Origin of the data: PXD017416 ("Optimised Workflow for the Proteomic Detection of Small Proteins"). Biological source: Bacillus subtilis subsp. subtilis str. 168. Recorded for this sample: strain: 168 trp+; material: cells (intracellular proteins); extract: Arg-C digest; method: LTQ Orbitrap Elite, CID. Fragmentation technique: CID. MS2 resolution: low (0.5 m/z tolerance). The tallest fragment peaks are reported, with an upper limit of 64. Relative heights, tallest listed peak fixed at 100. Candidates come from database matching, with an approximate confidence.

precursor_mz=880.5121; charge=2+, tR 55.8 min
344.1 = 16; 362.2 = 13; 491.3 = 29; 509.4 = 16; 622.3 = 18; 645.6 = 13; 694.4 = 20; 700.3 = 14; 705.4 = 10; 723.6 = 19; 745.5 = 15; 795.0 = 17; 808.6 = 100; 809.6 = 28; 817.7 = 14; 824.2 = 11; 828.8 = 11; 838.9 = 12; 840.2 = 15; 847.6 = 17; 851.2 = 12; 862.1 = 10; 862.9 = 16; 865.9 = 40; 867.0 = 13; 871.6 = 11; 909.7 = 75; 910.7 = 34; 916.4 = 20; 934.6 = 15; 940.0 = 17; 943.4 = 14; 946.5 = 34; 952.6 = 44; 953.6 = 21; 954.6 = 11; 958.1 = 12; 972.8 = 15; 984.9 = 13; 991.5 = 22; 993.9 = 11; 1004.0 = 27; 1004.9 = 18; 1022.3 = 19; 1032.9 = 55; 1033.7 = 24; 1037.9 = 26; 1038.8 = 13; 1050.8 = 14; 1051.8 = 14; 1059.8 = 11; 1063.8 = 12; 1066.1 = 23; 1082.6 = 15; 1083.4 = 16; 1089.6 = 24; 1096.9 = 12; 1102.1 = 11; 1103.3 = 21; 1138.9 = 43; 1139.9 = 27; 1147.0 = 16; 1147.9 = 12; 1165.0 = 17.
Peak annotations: 808.6 (y8), 909.7 (y9 +T), 1037.9 (y10 +K), 1138.9 (y11 +T), 700.3 (y13²⁺ +FI), 824.2 (y15²⁺ +FT), 362.2 (b3 +[Delta:H(2)C(2)]-SFT), 509.4 (b4 +F), 622.3 (b5 +I), 723.6 (b6 +T), 952.6 (b8 +KT), 491.3 (b4-H2O), 705.4 (b6-H2O), 934.6 (b8-H2O), 871.6 (p-H2O²⁺), 809.6 (y8+i), 910.7 (y9+i), 953.6 (b8+i), 1038.8 (y10+i), 1139.9 (y11+i)
Rank 1: [Delta:H(2)C(2)]-SFTFITKTPPAAVLLK
Estimated confidence: very likely, 90%
Lower-ranked matches: n/a
Mods: an acetaldehyde adduct on the N-terminus
Error: -10.6 ppm
Cleavages seen: 7 of 15
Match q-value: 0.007
Neutral mass: 1759.010 Da